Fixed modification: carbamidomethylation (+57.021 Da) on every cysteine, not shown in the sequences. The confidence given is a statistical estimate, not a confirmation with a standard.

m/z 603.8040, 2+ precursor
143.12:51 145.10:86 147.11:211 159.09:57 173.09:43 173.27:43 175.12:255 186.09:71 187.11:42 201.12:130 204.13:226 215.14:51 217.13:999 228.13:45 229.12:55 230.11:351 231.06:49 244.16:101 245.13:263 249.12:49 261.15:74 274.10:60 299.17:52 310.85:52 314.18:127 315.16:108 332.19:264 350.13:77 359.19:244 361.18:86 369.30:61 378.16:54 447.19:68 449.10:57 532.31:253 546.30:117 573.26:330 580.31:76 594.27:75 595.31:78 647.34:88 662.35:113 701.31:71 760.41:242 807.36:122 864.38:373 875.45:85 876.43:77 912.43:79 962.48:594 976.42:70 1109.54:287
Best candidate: PFSDLDSIQGK 0.99
Modifications: none
Theoretical neutral mass: 1205.5928 Da
Error: +0.5 ppm
Intensity explained: 55%
Cleavages seen: 9 of 10
Source protein: Flagellar protein FliL (B9G79_13255, A0A1Z3NAJ5)
Position in protein: 127-137
Organism: Bdellovibrio bacteriovorus
Neutral mass: 1205.593 Da
Order taken from the database: S7-I8
Peak identities: 147.11 = y1; 186.09 = internal QG; 187.11 = y2-NH3; 201.12 = internal SI; 204.13 = y2; 217.13 = a2; 229.12 = internal DL; 245.13 = b2; 299.17 = internal IQG; 314.18 = y3-H2O; 315.16 = y3-NH3; 332.19 = y3; 350.13 = internal FSD; 447.19 = b4; 532.31 = y5; 647.34 = y6; 760.41 = y7; 875.45 = y8; 962.48 = y9; 1109.54 = y10

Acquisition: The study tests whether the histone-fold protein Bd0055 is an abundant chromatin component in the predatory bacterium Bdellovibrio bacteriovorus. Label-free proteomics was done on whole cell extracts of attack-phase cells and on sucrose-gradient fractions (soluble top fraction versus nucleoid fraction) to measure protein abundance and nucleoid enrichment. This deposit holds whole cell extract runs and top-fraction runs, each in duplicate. The sample: organism: Bdellovibrio bacteriovorus; material: cells; extract: whole cell extract; method: Q Exactive, HCD, 120 min gradient. Cleaved with trypsin. The spectra were recorded with HCD fragmentation.